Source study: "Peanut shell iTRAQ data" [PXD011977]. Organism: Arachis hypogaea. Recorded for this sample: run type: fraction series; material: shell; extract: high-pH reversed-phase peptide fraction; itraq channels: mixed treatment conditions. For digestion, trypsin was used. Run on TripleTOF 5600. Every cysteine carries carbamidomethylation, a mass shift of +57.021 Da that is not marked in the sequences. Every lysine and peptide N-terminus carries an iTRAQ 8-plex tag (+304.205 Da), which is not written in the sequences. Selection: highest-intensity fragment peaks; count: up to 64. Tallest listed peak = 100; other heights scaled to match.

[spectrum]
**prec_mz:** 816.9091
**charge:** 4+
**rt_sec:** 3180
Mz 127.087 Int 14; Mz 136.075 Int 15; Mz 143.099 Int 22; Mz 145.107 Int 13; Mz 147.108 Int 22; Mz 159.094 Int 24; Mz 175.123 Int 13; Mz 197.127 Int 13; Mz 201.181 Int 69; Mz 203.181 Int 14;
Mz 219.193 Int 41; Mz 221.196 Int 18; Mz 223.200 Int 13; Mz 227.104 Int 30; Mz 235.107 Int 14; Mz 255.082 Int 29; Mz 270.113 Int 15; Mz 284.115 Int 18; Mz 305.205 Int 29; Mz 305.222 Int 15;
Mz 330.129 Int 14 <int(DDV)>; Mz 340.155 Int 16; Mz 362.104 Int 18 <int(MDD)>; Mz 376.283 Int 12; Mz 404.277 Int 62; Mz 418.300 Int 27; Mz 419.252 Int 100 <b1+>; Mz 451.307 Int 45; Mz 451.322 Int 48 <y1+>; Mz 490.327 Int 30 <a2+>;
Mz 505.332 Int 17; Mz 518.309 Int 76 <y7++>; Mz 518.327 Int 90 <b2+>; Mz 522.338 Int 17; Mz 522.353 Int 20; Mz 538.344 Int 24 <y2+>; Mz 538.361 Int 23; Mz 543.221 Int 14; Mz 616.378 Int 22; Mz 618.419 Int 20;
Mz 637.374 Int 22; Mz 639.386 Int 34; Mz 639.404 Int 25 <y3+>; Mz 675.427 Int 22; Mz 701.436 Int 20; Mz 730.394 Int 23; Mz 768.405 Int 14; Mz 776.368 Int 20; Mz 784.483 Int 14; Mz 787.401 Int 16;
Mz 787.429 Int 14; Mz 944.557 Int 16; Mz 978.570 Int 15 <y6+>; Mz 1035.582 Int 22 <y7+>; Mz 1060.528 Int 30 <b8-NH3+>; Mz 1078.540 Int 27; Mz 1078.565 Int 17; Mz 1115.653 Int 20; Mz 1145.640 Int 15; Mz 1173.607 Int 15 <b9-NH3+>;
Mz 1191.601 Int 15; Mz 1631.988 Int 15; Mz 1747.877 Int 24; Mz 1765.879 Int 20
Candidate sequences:
1. NVPNGFGSIFAMDDVMTEGPELTSK, 90%
Formula: C129[13C]14H226N34[15N]2O46S2 | Bonds covered: 7 of 24 | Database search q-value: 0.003